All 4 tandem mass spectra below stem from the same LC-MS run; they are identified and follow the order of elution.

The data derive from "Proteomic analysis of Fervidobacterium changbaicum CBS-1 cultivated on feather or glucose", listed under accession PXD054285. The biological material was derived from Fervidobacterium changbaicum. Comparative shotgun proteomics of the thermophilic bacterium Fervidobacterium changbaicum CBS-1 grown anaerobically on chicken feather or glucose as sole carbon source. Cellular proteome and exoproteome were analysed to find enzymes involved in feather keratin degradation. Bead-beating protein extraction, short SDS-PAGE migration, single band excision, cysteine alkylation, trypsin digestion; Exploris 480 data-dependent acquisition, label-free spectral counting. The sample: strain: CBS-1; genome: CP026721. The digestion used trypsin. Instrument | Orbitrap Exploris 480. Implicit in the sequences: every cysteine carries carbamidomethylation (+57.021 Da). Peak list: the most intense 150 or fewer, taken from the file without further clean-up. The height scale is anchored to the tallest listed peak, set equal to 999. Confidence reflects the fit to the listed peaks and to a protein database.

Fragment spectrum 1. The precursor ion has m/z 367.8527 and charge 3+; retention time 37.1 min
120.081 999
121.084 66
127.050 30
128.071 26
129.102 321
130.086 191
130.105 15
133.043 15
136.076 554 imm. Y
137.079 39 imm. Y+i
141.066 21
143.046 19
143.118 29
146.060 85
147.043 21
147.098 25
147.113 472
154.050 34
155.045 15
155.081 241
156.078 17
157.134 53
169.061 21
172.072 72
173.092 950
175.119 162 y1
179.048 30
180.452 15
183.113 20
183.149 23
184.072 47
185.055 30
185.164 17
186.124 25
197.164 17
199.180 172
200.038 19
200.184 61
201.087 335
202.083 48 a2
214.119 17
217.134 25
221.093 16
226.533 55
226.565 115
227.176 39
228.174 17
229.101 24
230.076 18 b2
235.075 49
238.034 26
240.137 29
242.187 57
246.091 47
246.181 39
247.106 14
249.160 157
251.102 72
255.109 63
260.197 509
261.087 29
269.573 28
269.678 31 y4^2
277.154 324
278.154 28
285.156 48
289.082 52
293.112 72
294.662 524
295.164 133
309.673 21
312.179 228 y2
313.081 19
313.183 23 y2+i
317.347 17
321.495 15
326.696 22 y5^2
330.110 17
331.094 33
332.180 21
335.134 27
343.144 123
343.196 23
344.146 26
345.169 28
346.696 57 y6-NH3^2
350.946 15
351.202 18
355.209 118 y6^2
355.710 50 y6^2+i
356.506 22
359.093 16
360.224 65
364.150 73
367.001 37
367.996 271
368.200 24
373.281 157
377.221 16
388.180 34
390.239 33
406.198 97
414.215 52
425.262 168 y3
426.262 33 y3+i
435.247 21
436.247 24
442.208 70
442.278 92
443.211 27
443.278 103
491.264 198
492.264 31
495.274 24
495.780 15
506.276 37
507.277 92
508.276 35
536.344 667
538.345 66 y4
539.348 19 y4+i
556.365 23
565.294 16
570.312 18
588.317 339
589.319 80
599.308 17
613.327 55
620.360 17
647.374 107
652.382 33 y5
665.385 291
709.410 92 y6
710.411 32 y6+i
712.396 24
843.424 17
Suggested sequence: NDYGNLLHR
Probability: 0.90
Runners-up: n/a
Measured neutral mass: 1100.536 Da

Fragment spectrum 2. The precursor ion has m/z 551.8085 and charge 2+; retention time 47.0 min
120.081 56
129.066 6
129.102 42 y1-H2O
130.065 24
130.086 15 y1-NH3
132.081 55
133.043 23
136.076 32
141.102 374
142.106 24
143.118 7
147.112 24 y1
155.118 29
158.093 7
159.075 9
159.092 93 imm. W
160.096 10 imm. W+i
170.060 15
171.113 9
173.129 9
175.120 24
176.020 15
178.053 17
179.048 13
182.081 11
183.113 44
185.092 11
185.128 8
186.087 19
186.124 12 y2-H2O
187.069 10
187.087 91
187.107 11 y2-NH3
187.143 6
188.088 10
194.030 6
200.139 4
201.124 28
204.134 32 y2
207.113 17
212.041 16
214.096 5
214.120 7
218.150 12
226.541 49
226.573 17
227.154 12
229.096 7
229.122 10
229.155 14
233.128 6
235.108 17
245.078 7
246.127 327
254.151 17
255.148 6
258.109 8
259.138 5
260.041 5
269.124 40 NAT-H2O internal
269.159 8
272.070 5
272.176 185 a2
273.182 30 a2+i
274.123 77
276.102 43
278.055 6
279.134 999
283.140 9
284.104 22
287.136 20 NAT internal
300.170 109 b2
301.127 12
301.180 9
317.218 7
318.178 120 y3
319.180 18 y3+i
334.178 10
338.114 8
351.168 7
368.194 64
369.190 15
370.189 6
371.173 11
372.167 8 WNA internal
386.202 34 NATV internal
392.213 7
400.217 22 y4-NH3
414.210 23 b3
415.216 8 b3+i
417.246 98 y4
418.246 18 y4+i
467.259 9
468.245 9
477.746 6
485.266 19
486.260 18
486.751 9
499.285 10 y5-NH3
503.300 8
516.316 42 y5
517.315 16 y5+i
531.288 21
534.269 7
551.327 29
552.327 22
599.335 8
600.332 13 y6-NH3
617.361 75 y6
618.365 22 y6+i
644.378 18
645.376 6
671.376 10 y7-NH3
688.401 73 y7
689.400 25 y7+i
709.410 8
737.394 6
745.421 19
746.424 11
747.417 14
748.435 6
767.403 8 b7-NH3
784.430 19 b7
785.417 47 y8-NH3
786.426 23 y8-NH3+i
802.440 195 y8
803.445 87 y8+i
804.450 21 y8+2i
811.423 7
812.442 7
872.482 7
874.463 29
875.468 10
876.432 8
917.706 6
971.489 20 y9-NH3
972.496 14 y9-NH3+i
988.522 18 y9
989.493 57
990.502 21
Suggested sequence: LWNATVVNGK isolated at M+1
Probability: 0.99
Runners-up: n/a
Measured neutral mass: 1101.602 Da (M+1 peak)

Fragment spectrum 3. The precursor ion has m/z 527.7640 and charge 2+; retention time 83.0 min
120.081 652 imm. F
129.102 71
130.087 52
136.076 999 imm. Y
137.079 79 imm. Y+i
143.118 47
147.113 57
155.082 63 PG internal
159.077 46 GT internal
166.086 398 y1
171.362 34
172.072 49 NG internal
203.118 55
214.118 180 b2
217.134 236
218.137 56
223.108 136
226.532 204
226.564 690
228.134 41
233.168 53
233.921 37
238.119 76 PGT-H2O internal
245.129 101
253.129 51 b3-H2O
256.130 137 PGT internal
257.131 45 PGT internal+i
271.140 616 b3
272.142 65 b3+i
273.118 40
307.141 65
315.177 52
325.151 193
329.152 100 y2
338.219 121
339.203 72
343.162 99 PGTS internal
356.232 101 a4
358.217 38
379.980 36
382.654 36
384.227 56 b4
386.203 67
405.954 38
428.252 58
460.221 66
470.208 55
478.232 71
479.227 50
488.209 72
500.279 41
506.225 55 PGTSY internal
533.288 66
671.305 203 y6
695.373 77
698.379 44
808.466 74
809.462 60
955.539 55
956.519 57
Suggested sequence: VNGIPGTSYF
Probability: 0.98
Runners-up: n/a
Measured neutral mass: 1053.513 Da

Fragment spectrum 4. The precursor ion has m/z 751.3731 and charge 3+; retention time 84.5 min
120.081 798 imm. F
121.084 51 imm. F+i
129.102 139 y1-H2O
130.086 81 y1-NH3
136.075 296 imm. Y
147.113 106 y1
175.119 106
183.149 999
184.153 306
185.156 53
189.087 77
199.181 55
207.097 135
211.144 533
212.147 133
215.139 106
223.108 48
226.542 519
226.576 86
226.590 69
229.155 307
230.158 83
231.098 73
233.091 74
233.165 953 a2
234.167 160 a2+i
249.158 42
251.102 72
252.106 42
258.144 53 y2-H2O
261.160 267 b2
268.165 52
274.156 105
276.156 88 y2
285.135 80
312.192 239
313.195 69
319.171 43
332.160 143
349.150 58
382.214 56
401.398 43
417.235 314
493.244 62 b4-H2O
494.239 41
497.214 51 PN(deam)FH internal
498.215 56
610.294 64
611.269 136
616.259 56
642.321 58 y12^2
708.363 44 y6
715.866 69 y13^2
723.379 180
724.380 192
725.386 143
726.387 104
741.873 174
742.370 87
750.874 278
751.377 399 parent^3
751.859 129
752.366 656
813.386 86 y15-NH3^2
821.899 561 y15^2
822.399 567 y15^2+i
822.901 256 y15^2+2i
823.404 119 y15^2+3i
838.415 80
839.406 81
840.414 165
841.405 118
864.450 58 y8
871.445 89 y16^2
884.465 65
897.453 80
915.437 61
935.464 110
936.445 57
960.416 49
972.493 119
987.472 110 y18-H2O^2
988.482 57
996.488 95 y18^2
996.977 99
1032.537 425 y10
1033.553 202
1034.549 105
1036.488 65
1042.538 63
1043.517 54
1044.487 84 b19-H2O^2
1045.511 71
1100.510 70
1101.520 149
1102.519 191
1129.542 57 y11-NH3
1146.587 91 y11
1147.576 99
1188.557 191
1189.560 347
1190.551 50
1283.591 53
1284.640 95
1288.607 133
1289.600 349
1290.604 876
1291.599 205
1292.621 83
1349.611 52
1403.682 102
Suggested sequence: FIYSVPN(deam)FHNPAGVTMSLEK
Probability: 0.90
Runners-up: FIYSVPNFHN(deam)PAGVTMSLEK (prob. 0.10)
Measured neutral mass: 2251.097 Da